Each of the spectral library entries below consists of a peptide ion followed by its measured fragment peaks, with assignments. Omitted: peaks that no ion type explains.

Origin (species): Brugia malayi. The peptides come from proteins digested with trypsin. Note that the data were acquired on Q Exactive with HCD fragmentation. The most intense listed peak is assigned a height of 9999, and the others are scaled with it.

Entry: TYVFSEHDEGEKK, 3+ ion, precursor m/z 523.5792
101.11/177 immonium K | 102.05/152 immonium E | 110.07/1942 immonium H
120.08/3117 immonium F | 129.10/3222 y1-H2O | 130.09/807 y1-NH3
136.07/3159 immonium Y | 147.11/1145 y1 | 219.15/1042 int(VF-CO)
235.14/605 int(YV-CO) | 237.12/9999 a2 | 245.08/126 int(DE)
247.14/375 int(VF) | 249.10/364 int(EH-H2O) | 253.09/848 int(HD)
263.14/158 int(YV) | 265.12/1866 b2 | 267.11/151 int(EH)
275.21/732 y2 | 302.10/123 int(DEG) | 336.13/131 int(SEH-H2O)
354.14/147 int(SEH) | 364.12/467 int(EHD-H2O) | 364.18/155 b3
382.13/165 int(EHD) | 421.70/449 y7^2 | 461.27/185 y4
469.16/144 int(SEHD) | 517.58/166 precursor-H2O^3 | 529.74/693 y9^2
590.31/349 y5 | 594.26/306 y10-H2O^2 | 603.27/2563 y10^2
643.80/209 y11-H2O^2 | 652.81/4597 y11^2 | 705.34/322 y6
734.33/462 y12^2 | 842.39/373 y7 | 1058.47/672 y9
Certainty: 99%